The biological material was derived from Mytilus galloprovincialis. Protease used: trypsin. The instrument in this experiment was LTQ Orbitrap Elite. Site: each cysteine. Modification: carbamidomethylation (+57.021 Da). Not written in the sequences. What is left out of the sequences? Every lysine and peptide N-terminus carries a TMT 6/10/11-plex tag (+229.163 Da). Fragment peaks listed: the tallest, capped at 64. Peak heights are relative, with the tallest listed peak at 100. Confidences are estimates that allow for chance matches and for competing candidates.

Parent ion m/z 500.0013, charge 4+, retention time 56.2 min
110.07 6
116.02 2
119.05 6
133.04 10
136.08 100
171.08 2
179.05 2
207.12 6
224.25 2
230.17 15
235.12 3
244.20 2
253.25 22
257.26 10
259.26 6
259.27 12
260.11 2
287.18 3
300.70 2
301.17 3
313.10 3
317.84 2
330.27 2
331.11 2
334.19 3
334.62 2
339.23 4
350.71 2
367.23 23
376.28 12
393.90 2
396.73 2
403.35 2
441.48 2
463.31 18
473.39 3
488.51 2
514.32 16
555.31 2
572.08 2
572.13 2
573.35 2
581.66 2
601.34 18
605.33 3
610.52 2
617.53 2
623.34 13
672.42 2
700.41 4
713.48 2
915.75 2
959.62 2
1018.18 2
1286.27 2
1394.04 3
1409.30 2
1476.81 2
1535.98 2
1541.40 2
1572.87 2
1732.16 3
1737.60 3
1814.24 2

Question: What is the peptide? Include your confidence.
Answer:
1. HPHVCTSYYCSK 0.99

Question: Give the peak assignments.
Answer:
mz,ion
110.07,H immonium
133.04,C(cam) immonium
136.08,Y immonium
207.12,internal-PH-CO
230.17,intact tag
235.12,internal-PH
260.11,internal-VC
301.17,b3^2+
334.19,internal-PHV
339.23,a1
350.71,b4^2+
367.23,b1
376.28,y1
463.31,y2
573.35,a3
601.34,b3
605.33,y3-H2O
623.34,y3
672.42,a4
700.41,b4